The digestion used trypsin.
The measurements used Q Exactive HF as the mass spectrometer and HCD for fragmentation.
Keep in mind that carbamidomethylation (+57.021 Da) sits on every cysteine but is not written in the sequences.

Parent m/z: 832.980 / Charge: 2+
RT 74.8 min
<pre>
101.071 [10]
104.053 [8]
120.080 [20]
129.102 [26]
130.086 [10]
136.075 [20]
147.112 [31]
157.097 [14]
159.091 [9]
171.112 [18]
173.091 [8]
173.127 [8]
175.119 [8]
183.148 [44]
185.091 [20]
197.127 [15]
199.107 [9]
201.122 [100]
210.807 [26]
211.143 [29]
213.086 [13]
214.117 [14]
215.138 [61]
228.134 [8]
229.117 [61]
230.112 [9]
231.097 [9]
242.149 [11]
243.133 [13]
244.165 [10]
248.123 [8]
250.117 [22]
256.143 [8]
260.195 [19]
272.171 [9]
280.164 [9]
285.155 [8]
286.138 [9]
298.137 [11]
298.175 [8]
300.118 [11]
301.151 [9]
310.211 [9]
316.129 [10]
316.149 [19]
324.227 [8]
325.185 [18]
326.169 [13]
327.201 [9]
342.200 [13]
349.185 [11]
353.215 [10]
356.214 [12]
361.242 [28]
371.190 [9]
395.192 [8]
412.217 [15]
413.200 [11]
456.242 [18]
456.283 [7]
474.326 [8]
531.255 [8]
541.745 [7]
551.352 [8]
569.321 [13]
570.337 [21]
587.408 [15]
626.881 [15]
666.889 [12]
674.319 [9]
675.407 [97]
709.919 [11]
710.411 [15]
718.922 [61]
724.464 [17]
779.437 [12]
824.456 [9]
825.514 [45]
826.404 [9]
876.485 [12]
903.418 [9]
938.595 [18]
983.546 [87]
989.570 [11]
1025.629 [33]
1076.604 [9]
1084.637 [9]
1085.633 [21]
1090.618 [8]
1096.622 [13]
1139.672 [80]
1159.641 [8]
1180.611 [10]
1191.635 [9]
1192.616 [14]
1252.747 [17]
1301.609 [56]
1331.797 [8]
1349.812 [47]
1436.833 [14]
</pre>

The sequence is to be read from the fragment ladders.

The precursor ion (m/z 832.980, charge 2+) has a neutral mass of 1663.945 Da.

The y series goes from the C-terminus, and its starting value is water plus a proton (19.018):
y1 147.112: +128.094 = K
y2 260.195: +113.083 = L/I
y3 361.242: +101.047 = T
y4 474.326: +113.084 = L/I
y5 587.408: +113.082 = L/I
y6 724.464: +137.056 = H
y7 825.514: +101.050 = T
y8 938.595: +113.081 = L/I
y9 1025.629: +87.034 = S
y10 1139.672: +114.043 = N
y11 1252.747: +113.075 = L/I
y12 1349.812: +97.065 = P
y13 1436.833: +87.021 = S
Intact peptide (MH+) less the final y ion: 228.12 = a gap, perhaps D + L/I, or E + V

From the N-terminus, the b series, with one proton (1.007) as its origin:
b2 229.117: +228.110 = a gap, perhaps D + L/I, or E + V, or M + P
b3 316.149: +87.032 = S
b4 413.200: +97.051 = P
b? 1191.635: +778.435 = a gap (residues unknown)

Partial sequence: [gap 228.110]SPLNSLTHLLTLK. Leu and Ile weigh the same, so both are written L.

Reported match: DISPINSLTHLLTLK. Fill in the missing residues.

228.110 Da is DI, whose residues add up to 228.111.
Peptide mass: 1663.951 Da (calculated).

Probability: 99%
What each peak is: {"y1-H2O": 129.102, "y1-NH3": 130.086, "y1": 147.112, "internal SP-CO": 157.097, "internal PI-CO": 183.148, "internal SP": 185.091, "internal LT-H2O": 197.127, "a2": 201.122, "internal PI": 211.143, "internal LT": 215.138, "internal IN": 228.134, "b2": 229.117, "y2": 260.195, "internal ISP-H2O": 280.164, "b3-H2O": 298.137, "internal ISP": 298.175, "b3": 316.149, "internal PIN": 325.185, "y3": 361.242, "b4-H2O": 395.192, "internal SPIN": 412.217, "b4": 413.200, "y4": 474.326, "y10^2": 570.337, "y5": 587.408, "y11^2": 626.881, "y12-NH3^2": 666.889, "y12^2": 675.407, "y13-H2O^2": 709.919, "y13-NH3^2": 710.411, "y13^2": 718.922, "y6": 724.464, "p-NH3^2": 824.456, "y7": 825.514, "y8": 938.595, "y9": 1025.629, "y10": 1139.672, "b11": 1191.635, "y11": 1252.747, "y12-H2O": 1331.797, "y12": 1349.812, "y13": 1436.833}